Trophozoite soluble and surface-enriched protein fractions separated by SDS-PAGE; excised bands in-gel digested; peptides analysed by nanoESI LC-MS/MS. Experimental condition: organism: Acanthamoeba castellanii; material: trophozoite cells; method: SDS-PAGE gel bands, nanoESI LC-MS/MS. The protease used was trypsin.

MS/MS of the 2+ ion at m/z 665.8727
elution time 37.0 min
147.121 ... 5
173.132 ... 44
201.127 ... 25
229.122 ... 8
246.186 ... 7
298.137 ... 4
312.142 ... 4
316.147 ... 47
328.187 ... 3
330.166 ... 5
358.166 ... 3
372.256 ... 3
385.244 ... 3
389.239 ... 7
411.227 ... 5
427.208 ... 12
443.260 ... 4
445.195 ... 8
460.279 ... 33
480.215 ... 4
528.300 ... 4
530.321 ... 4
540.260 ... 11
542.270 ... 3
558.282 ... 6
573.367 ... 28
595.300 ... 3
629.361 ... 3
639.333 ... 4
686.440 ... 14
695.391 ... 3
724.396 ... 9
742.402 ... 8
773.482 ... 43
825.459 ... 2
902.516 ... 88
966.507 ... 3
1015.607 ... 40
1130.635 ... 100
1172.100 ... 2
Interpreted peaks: no ion series assigned
Best candidate: no reliable match